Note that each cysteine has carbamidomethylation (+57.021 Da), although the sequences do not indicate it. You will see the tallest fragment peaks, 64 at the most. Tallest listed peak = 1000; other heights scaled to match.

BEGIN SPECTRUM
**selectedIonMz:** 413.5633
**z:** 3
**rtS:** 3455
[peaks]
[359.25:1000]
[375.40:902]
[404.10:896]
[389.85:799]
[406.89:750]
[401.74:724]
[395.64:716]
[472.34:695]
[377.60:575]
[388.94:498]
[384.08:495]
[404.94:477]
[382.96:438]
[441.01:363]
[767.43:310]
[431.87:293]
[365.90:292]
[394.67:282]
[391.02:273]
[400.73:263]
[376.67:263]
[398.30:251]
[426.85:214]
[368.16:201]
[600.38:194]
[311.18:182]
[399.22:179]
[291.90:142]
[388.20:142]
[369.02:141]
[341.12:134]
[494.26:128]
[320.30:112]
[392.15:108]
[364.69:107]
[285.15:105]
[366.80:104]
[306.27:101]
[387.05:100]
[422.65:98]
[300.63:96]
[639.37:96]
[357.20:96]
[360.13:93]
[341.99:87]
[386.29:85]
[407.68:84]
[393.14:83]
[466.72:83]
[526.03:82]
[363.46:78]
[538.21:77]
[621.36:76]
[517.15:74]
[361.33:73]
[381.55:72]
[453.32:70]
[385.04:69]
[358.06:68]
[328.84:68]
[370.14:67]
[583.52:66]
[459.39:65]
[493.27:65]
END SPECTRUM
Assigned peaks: y3 +PDK (359.25), y4 +I (472.34), y5 +Q (600.38), y5^2+ (300.63), y6^2+ +L (357.20), y7^2+ +S (400.73), y9^2+ +HL (526.03), b6 (639.37), b6^2+ (320.30), b7 +Q (767.43), b7^2+ (384.08), b8^2+ +I (441.01), b6-H2O (621.36), y3 M+1 (360.13)
Assignment: TSHLSLQIPDK
Reliability: good
Modifications: none | Formula: C54H91N15O18 | Matched intensity: 25% | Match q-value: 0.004 | Species: Saccharomyces cerevisiae

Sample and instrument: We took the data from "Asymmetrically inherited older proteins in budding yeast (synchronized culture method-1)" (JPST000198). Origin (species): Saccharomyces cerevisiae. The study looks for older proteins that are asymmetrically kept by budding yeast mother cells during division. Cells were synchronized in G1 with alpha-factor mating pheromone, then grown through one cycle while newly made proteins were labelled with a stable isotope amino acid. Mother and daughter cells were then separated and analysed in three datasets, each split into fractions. The sample: material: daughter cells; treatment: alpha-factor synchronization; time: one cell cycle after G1 release; fraction: fraction 14. The protein sample was treated with trypsin for digestion. The mass spectrometer used for acquisition was LTQ Orbitrap. Fragments were measured at unit resolution, so match them within 0.5 m/z.